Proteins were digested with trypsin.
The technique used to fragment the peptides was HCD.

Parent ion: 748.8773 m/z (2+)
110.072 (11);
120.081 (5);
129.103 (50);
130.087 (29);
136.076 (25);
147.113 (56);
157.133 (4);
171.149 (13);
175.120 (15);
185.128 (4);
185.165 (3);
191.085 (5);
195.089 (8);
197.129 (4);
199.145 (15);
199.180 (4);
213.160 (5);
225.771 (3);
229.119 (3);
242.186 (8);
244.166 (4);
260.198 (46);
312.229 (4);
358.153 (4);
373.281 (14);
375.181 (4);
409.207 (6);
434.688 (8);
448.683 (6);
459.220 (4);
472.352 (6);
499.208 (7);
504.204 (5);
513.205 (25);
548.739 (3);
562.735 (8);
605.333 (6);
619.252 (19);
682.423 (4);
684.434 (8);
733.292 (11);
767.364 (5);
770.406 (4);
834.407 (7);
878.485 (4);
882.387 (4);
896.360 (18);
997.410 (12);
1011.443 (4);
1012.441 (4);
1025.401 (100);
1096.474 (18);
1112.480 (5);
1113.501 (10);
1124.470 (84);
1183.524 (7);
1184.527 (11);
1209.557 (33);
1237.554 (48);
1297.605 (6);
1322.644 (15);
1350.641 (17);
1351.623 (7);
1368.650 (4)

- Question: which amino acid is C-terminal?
  The residue is lysine (K).

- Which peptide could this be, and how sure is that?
  SMREDGGYEVILK (confidence 0.99)

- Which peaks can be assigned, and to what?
  129.103 (y1-H2O+); 130.087 (y1-NH3+); 136.076 (Y immonium); 147.113 (y1+); 185.165 (internal VI-CO); 191.085 (a2+); 213.160 (internal VI); 229.119 (internal EV); 242.186 (y2-H2O+); 260.198 (y2+); 358.153 (b3-NH3+); 373.281 (y3+); 375.181 (b3+); 448.683 (b8++); 472.352 (y4+); 504.204 (b9-H2O++); 513.205 (b9++); 562.735 (b10++); 619.252 (b5+); 733.292 (b7+); 896.360 (b8+); 997.410 (a9+); 1025.401 (b9+); 1096.474 (a10+); 1124.470 (b10+); 1209.557 (a11+); 1237.554 (b11+); 1322.644 (a12+); 1350.641 (b12+)

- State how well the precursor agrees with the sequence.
  Since the calculated m/z is 748.8743, the error works out to +4.0 ppm.

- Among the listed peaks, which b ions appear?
  b3, b5, b7, b8, b9, b10, b11 and b12.

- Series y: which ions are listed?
  y1, y2, y3 and y4.

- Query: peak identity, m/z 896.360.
  It is b8+ at m/z 896.360: the first 8 residues (SMREDGGY), charge 1+.